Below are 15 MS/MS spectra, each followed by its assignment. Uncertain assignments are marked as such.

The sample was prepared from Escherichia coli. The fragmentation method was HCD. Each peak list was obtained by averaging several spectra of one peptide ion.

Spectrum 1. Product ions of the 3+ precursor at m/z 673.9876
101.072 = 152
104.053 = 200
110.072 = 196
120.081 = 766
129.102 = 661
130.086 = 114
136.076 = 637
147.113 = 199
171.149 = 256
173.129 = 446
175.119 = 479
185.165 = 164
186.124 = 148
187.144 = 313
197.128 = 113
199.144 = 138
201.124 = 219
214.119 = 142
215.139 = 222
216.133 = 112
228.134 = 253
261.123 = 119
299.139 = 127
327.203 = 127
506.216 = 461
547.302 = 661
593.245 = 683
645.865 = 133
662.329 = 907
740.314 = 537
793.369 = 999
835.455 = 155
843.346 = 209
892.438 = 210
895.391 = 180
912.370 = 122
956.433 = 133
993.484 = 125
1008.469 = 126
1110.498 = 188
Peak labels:
ion	m/z
y1	175.119
y5	547.302
y6	662.329
y7	793.369
y8	892.438
y9	993.484
b2	199.144
b8	843.346
b9	956.433
b11-H2O	1110.498
a2	171.149
immonium M	104.053
immonium H	110.072
Best candidate: VVGDHM[+15.9949]GMLATVMN[+0.9840]GLAMR, 0.50 / VVGDHMGM[+15.9949]LATVMN[+0.9840]GLAMR, 0.50

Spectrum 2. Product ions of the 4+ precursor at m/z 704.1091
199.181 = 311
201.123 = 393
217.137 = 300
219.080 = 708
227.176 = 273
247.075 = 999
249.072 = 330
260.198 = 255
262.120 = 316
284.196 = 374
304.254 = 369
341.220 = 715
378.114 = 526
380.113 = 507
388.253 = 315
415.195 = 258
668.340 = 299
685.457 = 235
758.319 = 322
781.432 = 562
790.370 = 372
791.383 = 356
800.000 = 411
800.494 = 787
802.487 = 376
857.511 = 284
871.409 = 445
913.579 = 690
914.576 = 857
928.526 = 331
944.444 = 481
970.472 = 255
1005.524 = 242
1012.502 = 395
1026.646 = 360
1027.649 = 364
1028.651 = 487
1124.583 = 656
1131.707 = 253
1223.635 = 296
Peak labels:
ion	m/z
y5	668.340
y6	781.432
y9	1124.583
y10	1223.635
y18²⁺	1012.502
b6	790.370
b8	944.444
b6 isotope	791.383
Best candidate: WPTEYLPGIFN[+0.9840]ASLVDEVLDIHQR, 0.90

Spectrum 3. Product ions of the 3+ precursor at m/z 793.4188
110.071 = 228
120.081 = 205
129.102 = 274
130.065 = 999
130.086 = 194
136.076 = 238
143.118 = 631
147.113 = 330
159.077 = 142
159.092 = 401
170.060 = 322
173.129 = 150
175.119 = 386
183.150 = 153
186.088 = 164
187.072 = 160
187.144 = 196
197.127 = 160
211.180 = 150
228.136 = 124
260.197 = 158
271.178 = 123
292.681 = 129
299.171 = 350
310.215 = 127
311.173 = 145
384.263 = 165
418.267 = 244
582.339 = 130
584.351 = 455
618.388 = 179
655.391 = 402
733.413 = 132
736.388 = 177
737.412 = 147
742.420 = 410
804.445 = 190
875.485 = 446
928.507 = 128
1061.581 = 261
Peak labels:
ion	m/z
y1	147.113
y2	260.197
y4	418.267
y6	618.388
y7	733.413
y8	804.445
y9	875.485
y11	1061.581
y1-H2O	129.102
y1-NH3	130.086
GIAG internal	299.171
Best candidate: DVIRTM[+15.9949]ACGIAGLSVAADSLSAIK, 0.90

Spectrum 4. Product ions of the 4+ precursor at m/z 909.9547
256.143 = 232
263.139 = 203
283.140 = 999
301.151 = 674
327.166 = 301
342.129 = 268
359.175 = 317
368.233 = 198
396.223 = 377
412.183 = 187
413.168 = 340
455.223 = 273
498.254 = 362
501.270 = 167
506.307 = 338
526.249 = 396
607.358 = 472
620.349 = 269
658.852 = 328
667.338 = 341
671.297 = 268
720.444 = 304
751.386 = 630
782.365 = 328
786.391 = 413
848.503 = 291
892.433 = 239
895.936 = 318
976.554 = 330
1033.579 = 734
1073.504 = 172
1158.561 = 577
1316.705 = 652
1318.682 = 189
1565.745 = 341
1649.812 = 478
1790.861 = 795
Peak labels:
ion	m/z
y4	506.307
y5	607.358
y6	720.444
y7	848.503
y9	976.554
y10	1033.579
y12	1316.705
y32³⁺	1158.561
b2	263.139
b14	1649.812
Best candidate: YVDTQLPVREDFSVPTEGAESPWGGAQLTFIAR, 0.90

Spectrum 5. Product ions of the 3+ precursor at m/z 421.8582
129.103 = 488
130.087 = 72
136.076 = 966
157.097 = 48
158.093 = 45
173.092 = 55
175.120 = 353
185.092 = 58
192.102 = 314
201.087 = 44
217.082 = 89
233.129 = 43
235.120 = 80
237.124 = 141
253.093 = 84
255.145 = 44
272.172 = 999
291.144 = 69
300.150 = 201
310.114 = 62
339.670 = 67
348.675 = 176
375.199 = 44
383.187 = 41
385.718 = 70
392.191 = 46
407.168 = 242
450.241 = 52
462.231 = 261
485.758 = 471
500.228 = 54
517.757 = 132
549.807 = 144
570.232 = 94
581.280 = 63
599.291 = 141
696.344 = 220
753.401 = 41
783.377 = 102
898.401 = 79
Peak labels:
ion	m/z
y1	175.120
y3	375.199
y4	462.231
y5	599.291
y5²⁺	300.150
y6	696.344
y6²⁺	348.675
y7	783.377
y7²⁺	392.191
y8	898.401
y9²⁺	500.228
y1-NH3	158.093
y5-H2O	581.280
y5-H2O²⁺	291.144
y6-H2O²⁺	339.670
y7-H2O²⁺	383.187
a2	237.124
SP-CO internal	157.097
AE-CO internal	173.092
SP internal	185.092
AE internal	201.087
TD internal	217.082
PH internal	235.120
immonium Y	136.076
Best candidate: YTTDSPHSAER, 0.99

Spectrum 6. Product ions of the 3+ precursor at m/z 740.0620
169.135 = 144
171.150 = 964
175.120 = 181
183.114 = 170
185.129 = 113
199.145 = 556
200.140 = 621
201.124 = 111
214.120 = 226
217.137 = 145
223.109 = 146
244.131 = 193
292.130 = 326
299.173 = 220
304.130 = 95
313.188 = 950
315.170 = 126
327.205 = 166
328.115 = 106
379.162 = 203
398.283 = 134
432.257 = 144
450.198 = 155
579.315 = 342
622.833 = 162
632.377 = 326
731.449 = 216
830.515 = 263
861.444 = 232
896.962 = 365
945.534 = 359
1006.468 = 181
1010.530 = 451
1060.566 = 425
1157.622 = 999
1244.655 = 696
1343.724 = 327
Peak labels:
ion	m/z
y3	432.257
y5	632.377
y6	731.449
y7	830.515
y8	945.534
y9	1060.566
y10	1157.622
y10²⁺	579.315
y11	1244.655
y11²⁺	622.833
y12	1343.724
y15²⁺	861.444
y16²⁺	896.962
y18²⁺	1010.530
b2	199.145
b3	313.188
a2	171.150
SI-H2O internal	183.114
IA internal	185.129
SI internal	201.124
VN internal	214.120
YQ internal	292.130
NIA internal	299.173
QVS internal	315.170
VNI internal	327.205
PN[+0.9840]D internal	328.115
SYQ internal	379.162
ASYQ internal	450.198
Best candidate: VVNIASYQVSPN[+0.9840]DVVSIREK, 0.99

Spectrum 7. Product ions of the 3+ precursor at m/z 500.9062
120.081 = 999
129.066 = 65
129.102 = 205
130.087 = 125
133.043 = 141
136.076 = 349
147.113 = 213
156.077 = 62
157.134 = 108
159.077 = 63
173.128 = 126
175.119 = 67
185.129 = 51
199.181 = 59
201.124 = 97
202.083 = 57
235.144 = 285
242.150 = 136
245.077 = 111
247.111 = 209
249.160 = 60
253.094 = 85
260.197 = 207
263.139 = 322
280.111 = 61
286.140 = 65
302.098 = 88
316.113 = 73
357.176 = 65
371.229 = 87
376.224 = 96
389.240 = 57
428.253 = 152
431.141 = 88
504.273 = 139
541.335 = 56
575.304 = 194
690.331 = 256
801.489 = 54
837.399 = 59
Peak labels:
ion	m/z
y1	147.113
y2	260.197
y3	389.240
y5	575.304
y6	690.331
y7	837.399
b2	263.139
b3	376.224
y1-H2O	129.102
y1-NH3	130.087
y3-H2O	371.229
a2	235.144
LQ internal	242.150
DE internal	245.077
DAD internal	302.098
ADE internal	316.113
DADE internal	431.141
immonium F	120.081
immonium C(cam)	133.043
immonium Y	136.076
Best candidate: VYLQC[+57.0215]FDADELK, 0.99

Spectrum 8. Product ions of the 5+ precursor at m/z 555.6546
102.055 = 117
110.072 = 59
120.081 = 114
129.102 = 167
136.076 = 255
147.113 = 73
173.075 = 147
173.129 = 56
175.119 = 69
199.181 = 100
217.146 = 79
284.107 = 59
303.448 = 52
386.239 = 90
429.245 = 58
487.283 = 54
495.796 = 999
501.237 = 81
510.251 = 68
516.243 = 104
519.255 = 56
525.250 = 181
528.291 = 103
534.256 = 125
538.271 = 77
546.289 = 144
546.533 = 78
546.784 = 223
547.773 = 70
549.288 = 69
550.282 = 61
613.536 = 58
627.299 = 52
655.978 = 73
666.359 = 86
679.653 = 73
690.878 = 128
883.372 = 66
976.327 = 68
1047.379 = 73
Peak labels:
ion	m/z
y1	175.119
y8²⁺	495.796
y16³⁺	655.978
y8-NH3²⁺	487.283
immonium E	102.055
immonium H	110.072
immonium Y	136.076
Best candidate: YSGWVESSDNDEHYDPGKRITYR, 0.60

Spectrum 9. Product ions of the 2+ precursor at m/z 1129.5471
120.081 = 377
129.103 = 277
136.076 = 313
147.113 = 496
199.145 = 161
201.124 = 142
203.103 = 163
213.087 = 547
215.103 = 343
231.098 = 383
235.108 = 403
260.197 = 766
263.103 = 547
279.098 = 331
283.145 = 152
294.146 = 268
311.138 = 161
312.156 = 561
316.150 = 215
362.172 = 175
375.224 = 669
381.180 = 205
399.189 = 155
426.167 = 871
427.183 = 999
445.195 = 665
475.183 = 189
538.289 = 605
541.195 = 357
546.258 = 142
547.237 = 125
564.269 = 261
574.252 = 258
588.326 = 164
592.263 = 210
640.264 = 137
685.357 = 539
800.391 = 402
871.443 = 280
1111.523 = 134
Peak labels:
ion	m/z
y4	588.326
y6	800.391
y7	871.443
b2	199.145
y5-H2O	685.357
Best candidate: VVVM[+15.9949]SQGNIEQADAPDQVWR, 0.60

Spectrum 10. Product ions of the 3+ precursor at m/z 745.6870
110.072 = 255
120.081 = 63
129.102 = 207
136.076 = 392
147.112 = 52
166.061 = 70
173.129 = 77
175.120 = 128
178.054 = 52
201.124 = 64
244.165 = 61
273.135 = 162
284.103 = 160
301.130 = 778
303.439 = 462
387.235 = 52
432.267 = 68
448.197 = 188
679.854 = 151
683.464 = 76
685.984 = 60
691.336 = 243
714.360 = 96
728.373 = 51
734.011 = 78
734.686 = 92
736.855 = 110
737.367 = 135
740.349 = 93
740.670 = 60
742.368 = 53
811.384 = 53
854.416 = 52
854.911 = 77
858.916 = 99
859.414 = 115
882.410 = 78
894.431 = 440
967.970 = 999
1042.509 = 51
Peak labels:
ion	m/z
y1	175.120
y3	432.267
y11²⁺	679.854
y12²⁺	737.367
y14²⁺	858.916
y15²⁺	894.431
y16²⁺	967.970
y17³⁺	691.336
b2	301.130
b3	448.197
y12-H2O²⁺	728.373
a2	273.135
LS-CO internal	173.129
LS internal	201.124
immonium H	110.072
immonium F	120.081
immonium Y	136.076
y14²⁺ isotope	859.414
Best candidate: YHFANEDTLALSYYDRTR, 0.90

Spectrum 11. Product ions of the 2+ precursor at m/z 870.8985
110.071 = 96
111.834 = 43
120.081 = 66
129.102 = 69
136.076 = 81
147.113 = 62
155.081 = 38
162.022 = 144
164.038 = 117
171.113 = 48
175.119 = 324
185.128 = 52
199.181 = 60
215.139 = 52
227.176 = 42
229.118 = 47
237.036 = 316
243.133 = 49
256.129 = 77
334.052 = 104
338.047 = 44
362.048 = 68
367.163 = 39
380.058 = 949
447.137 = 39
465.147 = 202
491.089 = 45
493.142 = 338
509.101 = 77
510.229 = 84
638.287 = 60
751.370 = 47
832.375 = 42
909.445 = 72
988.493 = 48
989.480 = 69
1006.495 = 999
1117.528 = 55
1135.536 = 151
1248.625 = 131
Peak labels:
ion	m/z
y1	175.119
y4	510.229
y5	638.287
y6	751.370
y8	909.445
y9	1006.495
y10	1135.536
y11	1248.625
y9-H2O	988.493
y9-NH3	989.480
y10-H2O	1117.528
PGT internal	256.129
immonium Y	136.076
Best candidate: [+104.0262]-C[+57.0215]DILEPGTLQGYDR, 0.99

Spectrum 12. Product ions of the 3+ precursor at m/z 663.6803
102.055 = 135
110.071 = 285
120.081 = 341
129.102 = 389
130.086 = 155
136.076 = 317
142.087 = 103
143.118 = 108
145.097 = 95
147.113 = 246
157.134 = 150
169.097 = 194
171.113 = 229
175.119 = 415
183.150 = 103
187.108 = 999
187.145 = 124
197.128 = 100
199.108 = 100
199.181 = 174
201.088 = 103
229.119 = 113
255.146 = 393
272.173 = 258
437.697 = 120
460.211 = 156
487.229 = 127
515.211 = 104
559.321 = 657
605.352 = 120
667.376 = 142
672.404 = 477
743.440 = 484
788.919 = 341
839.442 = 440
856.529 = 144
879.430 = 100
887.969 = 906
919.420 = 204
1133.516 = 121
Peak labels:
ion	m/z
y1	175.119
y2	272.173
y5	559.321
y6	672.404
y7	743.440
y8	856.529
y13²⁺	667.376
y15²⁺	788.919
y16²⁺	839.442
y17²⁺	887.969
b11	1133.516
y2-NH3	255.146
a2	187.108
LG-CO internal	143.118
LG internal	171.113
VP internal	197.128
PT internal	199.108
immonium E	102.055
Best candidate: DVPTNEGVLGEIALSSLPR with a sodium ion in place of a proton (+21.982 Da); the site is not settled, 0.99

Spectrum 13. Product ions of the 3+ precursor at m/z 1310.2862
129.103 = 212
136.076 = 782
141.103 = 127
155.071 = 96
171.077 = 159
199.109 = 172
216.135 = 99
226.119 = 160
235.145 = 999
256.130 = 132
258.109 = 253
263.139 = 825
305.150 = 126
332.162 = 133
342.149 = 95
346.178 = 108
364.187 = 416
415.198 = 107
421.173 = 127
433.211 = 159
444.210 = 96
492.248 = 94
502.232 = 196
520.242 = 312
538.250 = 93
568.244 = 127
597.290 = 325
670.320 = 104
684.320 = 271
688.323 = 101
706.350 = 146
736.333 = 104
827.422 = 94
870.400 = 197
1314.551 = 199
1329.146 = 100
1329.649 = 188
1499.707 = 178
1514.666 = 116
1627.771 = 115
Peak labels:
ion	m/z
y5	597.290
y6	684.320
y7	870.400
y11	1314.551
y13	1514.666
y23²⁺	1329.146
b2	263.139
b3	364.187
b5	538.250
b3-H2O	346.178
b4-H2O	433.211
b5-H2O	520.242
a2	235.145
SK internal	216.135
PQ internal	226.119
SPA internal	256.130
PAPEP internal	492.248
immonium Y	136.076
y23²⁺ isotope	1329.649
Best candidate: YVTSSPAPEPQDPSVYFVHSILTVAEEDWSKGETY, 0.90

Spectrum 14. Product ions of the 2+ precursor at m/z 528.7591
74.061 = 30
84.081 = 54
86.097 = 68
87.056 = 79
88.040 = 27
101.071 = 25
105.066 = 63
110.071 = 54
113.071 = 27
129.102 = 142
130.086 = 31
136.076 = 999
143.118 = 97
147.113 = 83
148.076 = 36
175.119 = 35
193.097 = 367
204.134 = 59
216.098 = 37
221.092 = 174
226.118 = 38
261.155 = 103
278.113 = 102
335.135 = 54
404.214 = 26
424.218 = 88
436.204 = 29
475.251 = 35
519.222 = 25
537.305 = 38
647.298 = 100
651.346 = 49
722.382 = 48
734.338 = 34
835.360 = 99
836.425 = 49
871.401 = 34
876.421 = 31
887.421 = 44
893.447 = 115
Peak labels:
ion	m/z
y1	147.113
y2	261.155
y3	424.218
y4	537.305
y5	651.346
y6	722.382
y7	836.425
y8	893.447
b2	221.092
b3	335.135
y1-H2O	129.102
y1-NH3	130.086
y8-NH3	876.421
a2	193.097
YN internal	278.113
immonium K-NH3	84.081
immonium L/I	86.097
immonium N	87.056
immonium Y	136.076
Best candidate: YGNANLYNK, 0.99

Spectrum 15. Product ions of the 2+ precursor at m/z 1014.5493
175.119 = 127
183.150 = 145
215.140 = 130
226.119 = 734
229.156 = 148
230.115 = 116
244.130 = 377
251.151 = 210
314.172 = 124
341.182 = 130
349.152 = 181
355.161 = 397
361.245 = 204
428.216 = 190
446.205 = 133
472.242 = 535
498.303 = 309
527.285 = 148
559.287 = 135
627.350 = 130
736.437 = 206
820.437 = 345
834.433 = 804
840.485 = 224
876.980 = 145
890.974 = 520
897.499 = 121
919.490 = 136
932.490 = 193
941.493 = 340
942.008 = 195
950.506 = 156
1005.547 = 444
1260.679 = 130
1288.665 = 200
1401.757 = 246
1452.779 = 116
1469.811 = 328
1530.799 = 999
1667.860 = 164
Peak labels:
ion	m/z
y3	361.245
y4	498.303
y5	627.350
y12	1469.811
y14²⁺	840.485
y15²⁺	897.499
b3	349.152
b4	446.205
b5	559.287
b11	1288.665
b12	1401.757
b13	1530.799
b14	1667.860
b14²⁺	834.433
b15²⁺	890.974
b16²⁺	941.493
y12-NH3	1452.779
b16-H2O²⁺	932.490
a11	1260.679
precursor-H2O²⁺	1005.547
LT internal	215.140
HL internal	251.151
b16²⁺ isotope	942.008
Best candidate: YANPIPSREFILEHLTK, 0.99